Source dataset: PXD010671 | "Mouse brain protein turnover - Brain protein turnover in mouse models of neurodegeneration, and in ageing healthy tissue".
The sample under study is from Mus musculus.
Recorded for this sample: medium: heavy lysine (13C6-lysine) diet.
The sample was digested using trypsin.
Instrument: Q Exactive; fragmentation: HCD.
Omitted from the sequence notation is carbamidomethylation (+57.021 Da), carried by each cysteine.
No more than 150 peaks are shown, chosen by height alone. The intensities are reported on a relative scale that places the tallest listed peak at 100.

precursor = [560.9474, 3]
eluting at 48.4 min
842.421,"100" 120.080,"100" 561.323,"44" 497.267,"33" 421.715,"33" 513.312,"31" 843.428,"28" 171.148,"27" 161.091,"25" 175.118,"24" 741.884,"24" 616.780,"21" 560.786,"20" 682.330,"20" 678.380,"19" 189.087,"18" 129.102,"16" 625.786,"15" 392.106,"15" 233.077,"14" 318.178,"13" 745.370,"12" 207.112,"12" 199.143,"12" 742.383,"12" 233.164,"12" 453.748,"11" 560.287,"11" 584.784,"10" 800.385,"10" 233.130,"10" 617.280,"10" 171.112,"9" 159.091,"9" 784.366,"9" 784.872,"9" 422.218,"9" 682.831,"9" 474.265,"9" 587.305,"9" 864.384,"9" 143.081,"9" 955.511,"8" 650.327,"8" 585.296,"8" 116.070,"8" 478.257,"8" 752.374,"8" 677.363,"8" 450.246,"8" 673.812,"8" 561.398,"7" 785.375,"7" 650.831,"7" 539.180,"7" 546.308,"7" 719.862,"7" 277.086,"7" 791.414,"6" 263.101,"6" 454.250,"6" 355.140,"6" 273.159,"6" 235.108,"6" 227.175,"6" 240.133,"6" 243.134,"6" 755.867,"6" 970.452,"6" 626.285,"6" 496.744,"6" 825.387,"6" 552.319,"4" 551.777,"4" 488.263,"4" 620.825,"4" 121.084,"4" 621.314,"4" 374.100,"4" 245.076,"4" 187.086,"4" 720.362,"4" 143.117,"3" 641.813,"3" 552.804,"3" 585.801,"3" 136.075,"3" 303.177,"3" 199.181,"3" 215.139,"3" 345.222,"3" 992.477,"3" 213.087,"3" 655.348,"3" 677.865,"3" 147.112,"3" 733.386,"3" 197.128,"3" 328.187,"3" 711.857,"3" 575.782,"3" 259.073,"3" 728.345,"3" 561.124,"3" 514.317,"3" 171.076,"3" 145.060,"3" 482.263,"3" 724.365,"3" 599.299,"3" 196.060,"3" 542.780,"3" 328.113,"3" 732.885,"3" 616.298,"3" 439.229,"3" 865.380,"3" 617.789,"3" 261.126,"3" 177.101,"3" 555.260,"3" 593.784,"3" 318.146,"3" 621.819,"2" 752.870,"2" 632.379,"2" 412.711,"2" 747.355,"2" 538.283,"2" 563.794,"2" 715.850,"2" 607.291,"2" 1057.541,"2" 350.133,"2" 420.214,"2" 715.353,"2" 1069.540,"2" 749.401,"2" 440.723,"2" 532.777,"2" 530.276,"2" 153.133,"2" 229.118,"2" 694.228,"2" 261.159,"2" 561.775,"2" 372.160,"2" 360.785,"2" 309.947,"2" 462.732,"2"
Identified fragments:
120.080	imm(F)
121.084	imm(F) isotope
143.117	a2
171.112	b2
175.118	y1
229.118	y4-NH3^2+
318.178	b3
345.222	y3
474.265	y4
496.744	y8^2+
555.260	precursor-NH3^3+
593.784	y10-CH4SO^2+
616.780	y10-H2O^2+
617.280	y10-H2O^2+ isotope
625.786	y10^2+
626.285	y10^2+ isotope
650.327	y11-CH4SO^2+
650.831	y11-CH4SO^2+ isotope
673.812	y11-NH3^2+
682.330	y11^2+
682.831	y11^2+ isotope
747.355	y12-NH3^2+
752.374	y13-CH4SO^2+
752.870	y13-CH4SO^2+ isotope
755.867	y12^2+
784.366	y13^2+
784.872	y13^2+ isotope
785.375	y13^2+ 2nd isotope
800.385	y7-CH4SO
864.384	y7
865.380	y7 isotope
992.477	y8
Best candidate: LGFLEEKDQM(+15.99)EAVR - 99%
Mods: oxidation on M10 | Theoretical neutral mass: 1679.8189 Da | Error: +0.9 ppm | Share of listed intensity explained: 28% | Cleavages seen: 9 of 13 | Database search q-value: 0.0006 | From protein: A-type potassium channel modulatory protein DPP6 (Dpp6, Q9Z218) | Organism: Mus musculus | Measured neutral mass: 1679.820 Da | Order taken from the database: D8-M10, A12-V13